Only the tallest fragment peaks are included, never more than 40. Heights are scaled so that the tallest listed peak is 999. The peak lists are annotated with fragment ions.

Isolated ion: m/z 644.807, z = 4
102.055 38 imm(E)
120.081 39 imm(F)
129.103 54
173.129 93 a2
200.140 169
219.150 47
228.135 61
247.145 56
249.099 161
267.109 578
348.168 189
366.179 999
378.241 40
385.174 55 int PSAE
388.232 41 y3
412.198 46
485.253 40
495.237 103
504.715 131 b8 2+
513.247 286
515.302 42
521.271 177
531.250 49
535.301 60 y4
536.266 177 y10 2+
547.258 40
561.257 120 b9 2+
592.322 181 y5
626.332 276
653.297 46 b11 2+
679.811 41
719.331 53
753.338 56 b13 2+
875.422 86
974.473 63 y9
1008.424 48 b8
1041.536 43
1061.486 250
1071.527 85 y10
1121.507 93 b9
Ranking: {"TVEM(+15.99)HHEQLPSAEPGDN(-17.03)IGFNVR": "15%", "TVEMHH(+15.99)EQLPSAEPGDN(-17.03)IGFNVR": "10%", "TVEMH(+15.99)HEQLPSAEPGDN(-17.03)IGFNVR": "10%"}

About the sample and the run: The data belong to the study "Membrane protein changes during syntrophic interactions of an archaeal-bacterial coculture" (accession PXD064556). The study's record names Nitratidesulfovibrio vulgaris str. Hildenborough and Methanococcus maripaludis S2. Experimental condition: treatment: monoculture; material: whole cells; medium: CCMA medium, anaerobic, 37 °C; time: stationary phase. Protease used: trypsin. Fragmentation: HCD; instrument: Orbitrap Exploris 480.